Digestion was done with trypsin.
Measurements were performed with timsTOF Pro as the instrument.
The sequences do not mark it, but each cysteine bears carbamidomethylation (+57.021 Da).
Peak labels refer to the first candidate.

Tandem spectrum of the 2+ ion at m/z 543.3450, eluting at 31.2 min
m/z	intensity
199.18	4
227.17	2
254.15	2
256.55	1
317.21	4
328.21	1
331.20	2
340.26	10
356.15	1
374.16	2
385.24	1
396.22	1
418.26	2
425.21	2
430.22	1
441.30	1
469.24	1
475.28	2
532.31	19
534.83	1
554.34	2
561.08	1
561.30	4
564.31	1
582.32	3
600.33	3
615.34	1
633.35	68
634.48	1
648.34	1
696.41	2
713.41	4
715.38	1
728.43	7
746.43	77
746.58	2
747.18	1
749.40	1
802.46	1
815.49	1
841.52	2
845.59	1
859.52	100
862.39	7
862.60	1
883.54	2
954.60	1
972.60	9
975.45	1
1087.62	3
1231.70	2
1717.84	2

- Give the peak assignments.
  m/z 227.17: b2
m/z 340.26: b3
m/z 385.24: LLTG internal
m/z 441.30: LLLT internal
m/z 475.28: y5
m/z 532.31: y6
m/z 534.83: precursor-NH3^2+
m/z 615.34: y7-H2O
m/z 633.35: y7
m/z 728.43: y8-H2O
m/z 746.43: y8
m/z 841.52: y9-H2O
m/z 859.52: y9
m/z 972.60: y10

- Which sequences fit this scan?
  LLLLTGGTGIK
Probability correct: 0.99